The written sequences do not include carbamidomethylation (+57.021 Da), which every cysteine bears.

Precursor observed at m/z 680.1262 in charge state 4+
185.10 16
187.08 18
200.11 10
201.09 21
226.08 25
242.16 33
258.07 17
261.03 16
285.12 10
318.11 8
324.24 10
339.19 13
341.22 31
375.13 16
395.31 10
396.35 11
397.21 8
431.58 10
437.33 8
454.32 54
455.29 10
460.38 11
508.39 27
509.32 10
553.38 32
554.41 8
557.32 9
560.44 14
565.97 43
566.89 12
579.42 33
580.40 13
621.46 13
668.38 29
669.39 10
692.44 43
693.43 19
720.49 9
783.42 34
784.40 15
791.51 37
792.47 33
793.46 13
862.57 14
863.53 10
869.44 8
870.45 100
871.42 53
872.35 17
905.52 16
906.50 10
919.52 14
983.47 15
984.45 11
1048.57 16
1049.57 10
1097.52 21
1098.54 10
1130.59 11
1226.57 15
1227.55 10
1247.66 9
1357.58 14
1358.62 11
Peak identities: 185.10 [y1 +R[Label:13C(6)15N(4)]], 242.16 [y2 +G], 341.22 [y3 +V], 454.32 [y4 +I], 553.38 [y5 +V], 668.38 [y6 +D], 783.42 [y7 +D], 870.45 [y8 +S], 983.47 [y9 +I], 1097.52 [y10 +N], 1226.57 [y11 +E], 1357.58 [y12 +M], 395.31 [b4], 508.39 [b5 +L], 579.42 [b6 +A], 692.44 [b7 +L], 791.51 [b8 +V], 862.57 [b9 +A], 1048.57 [b11 +GE], 1247.66 [b14 +AAG], 919.52 [b10 or y18-H2O++], 455.29 [y4 13C], 509.32 [b5 13C], 554.41 [y5 13C], 580.40 [b6 13C], 669.39 [y6 13C], 693.43 [b7 13C], 784.40 [y7 13C], 863.53 [b9 13C], 871.42 [y8 13C], 984.45 [y9 13C], 1049.57 [b11 13C], 1098.54 [y10 13C], 1227.55 [y11 13C], 1358.62 [y12 13C]
Plausible peptides:
  APILLALVAGEAAGIMENISDDVIVGR[Label:13C(6)15N(4)]: 99%
Elemental formula: C113[13C]6H203N27[15N]4O38S
Cleavages seen: 20 of 26
Precursor neutral mass: 2716.476 Da
Residues whose order the peaks leave open: A1-L4, G10-E11, A12-G14

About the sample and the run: Taxon: Homo sapiens. MS instrument: Orbitrap Fusion. Fragment tolerance: 0.5 m/z.